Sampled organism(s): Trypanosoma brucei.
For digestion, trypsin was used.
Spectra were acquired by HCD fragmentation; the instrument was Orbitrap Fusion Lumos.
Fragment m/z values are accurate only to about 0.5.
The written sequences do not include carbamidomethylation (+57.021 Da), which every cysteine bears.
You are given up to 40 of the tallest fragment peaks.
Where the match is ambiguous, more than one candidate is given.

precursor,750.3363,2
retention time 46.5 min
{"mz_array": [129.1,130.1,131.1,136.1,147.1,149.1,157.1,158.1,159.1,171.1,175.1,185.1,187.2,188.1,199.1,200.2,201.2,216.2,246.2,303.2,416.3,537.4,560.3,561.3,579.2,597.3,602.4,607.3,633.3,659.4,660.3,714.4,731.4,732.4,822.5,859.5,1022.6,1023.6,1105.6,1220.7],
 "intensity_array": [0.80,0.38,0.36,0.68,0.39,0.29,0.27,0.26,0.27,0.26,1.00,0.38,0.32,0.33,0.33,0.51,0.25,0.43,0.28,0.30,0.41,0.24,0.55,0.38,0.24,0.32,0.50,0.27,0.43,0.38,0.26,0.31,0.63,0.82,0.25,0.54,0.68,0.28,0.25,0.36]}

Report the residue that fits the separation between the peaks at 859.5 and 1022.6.
The match is tyrosine (Y): gap 163.1, residue mass 163.1.

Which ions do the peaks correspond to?
mz,ion
175.1,y1
416.3,y3
602.4,y4
731.4,y5
859.5,y6
1022.6,y7
216.2,b2
157.1,y1-H2O
199.1,b2-NH3
188.1,a2
303.2,y2 or a3
136.1,immonium Y
159.1,immonium W
1023.6,y7 M+1

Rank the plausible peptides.
NTDM(ox)YQEWLQR
Assignment confidence: 0.99
Other contenders: n/a